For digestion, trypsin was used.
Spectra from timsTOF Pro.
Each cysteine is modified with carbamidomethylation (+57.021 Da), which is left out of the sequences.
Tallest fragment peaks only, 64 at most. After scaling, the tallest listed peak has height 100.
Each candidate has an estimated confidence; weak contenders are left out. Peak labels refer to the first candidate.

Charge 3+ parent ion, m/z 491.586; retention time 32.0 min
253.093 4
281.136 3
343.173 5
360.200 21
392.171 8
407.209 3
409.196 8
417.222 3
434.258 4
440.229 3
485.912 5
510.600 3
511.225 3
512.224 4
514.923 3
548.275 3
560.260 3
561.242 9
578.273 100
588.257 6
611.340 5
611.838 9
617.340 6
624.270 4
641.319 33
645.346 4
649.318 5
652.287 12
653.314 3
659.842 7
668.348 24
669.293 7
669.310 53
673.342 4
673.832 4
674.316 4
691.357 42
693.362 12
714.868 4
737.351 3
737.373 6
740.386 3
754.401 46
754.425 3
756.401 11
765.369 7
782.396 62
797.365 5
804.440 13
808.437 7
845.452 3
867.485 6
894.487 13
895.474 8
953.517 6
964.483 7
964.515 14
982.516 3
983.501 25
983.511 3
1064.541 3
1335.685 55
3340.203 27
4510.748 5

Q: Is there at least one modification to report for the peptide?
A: No, none to report.

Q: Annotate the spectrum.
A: 360.200: y3 +ANR, 578.273: y5 +SM, 691.357: y6 +L, 804.440: y7 +L, 1335.685: y11, 668.348: y11++, 253.093: b2 +HD, 409.196: b3 +R, 669.310: b5 +PY, 782.396: b6 +L, 895.474: b7 +L, 982.516: b8 +S, 343.173: y3-NH3, 560.260: y5-H2O, 561.242: y5-NH3, 673.342: y6-H2O, 659.842: y11-NH3++, 392.171: b3-NH3, 652.287: b5-NH3, 765.369: b6-NH3, 964.515: b8-H2O, 548.275: b9-H2O++, 641.319: a5, 754.401: a6, 867.485: a7, 485.912: parent-NH3+++, 417.222: RPY internal, 983.511: b8 isotope

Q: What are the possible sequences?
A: HDRPYLLSMANR
Estimated confidence: very strong

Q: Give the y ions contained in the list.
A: y3, y5, y6, y7 and y11.

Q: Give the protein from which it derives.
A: peptidylprolyl isomerase (XAT740_LOCUS8426, A0A814A720, Adineta ricciae), residues 101 to 112 (other genes whose proteins hold it: 18).

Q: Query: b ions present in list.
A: b2, b3, b5, b6, b7 and b8.

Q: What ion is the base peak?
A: The peak at m/z 578.273 comes from y5, that is, the last 5 residues (SMANR), charge 1+.